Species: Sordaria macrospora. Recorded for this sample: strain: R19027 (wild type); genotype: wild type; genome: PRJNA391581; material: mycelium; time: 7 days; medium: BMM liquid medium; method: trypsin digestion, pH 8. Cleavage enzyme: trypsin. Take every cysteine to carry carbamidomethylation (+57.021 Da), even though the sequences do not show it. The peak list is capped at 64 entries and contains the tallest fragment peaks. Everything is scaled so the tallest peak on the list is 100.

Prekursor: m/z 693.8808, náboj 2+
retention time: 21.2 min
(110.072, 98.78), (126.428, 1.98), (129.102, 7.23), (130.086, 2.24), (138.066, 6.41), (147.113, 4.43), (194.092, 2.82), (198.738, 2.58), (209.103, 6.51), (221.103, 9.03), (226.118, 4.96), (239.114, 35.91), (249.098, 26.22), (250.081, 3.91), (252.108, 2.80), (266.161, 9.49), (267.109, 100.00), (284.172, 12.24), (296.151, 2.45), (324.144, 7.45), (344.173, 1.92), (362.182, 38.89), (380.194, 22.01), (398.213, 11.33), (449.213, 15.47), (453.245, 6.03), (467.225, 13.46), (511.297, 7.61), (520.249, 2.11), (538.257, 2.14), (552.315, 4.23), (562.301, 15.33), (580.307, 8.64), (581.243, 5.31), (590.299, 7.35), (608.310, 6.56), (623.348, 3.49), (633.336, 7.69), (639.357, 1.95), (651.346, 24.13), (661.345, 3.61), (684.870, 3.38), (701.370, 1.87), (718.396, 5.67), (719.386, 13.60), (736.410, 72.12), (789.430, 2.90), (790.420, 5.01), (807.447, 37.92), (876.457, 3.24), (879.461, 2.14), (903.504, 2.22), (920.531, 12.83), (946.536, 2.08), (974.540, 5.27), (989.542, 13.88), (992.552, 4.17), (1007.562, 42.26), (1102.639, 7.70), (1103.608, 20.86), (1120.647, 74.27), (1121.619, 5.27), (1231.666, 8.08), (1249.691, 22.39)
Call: HELSIAPQLNHK (99%)
Mods: none | Elemental formula: C61H99N19O18 | Error: +4.0 ppm | Bonds covered: 11 of 11 | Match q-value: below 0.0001 | Protein: Protein kinase domain-containing protein (SMACR_04408, A0A8S8ZN98) | Location: 329-340 | Observed mass: 1385.747 Da | Stretches of unproven order: none
Explained peaks: 110.072: imm. H, 129.102: y1-H2O, 130.086: y1-NH3, 147.113: y1, 226.118: internal PQ, 239.114: a2, 249.098: b2-H2O, 252.108: internal NH, 266.161: y2-H2O, 267.109: b2, 284.172: y2, 362.182: b3-H2O, 380.194: b3, 398.213: y3, 449.213: b4-H2O, 453.245: internal PQLN, 467.225: b4, 511.297: y4, 552.315: y10-NH3²⁺, 562.301: b5-H2O, 580.307: b5, 623.348: a6, 633.336: b6-H2O, 639.357: y5, 651.346: b6, 684.870: precursor-H2O²⁺, 719.386: y6-NH3, 736.410: y6, 790.420: y7-NH3, 807.447: y7, 876.457: b8, 903.504: y8-NH3, 920.531: y8, 989.542: b9, 1007.562: y9, 1102.639: y10-H2O, 1120.647: y10, 1249.691: y11